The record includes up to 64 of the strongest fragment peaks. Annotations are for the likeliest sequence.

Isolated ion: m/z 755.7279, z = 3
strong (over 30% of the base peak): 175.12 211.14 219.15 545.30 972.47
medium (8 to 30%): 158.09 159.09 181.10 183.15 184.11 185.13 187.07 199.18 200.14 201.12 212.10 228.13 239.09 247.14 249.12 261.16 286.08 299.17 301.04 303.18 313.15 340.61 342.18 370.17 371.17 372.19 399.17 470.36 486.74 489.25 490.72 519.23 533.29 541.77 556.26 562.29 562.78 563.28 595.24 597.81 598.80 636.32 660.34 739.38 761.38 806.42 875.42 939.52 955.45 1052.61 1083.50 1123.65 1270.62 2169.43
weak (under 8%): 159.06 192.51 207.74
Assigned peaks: y1 175.12, y2 303.18, y4 545.30, y5 660.34, y6 761.38, y7 875.42, y8 972.47, y8²⁺ 486.74, y11 1270.62, b2 247.14, y1-NH3 158.09, y6-H2O²⁺ 372.19, y8-NH3 955.45, y9-NH3 1083.50, y9-H2O²⁺ 541.77, y10-NH3²⁺ 598.80, a2 219.15, internal GIQ 299.17, internal PNT 313.15, internal PLM 342.18, internal FPLM 489.25, internal PLMFF 636.32
What it could be:
1. VFPLMFFLGIQPNTDLEQR (confidence 99%)
Mods: none; Chemical formula: C106H161N25O28S; Intensity explained: 45%; Bonds covered: 9 of 18; From protein: Radical SAM superfamily protein (NITMOv2_0499, A0A0K2G7N6); Protein positions: 408-426; Taxon: Nitrospira moscoviensis; Order not shown by the fragments: V1-F2, P3-L8, G9-Q11, L16-E17

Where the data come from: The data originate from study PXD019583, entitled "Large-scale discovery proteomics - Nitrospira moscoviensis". The sample under study is from Nitrospira moscoviensis. Sample details: run type: fraction series; strain: M-1; genome: NZ_CP011801.1; material: cells; medium: NOB mineral salts medium with nitrite; setting: membrane bioreactor, steady state; extract: soluble protein fraction, high pH reversed-phase fractionated; fraction: high pH fraction 8. Peptides were produced with trypsin as the protease. Acquisition was done on Q Exactive.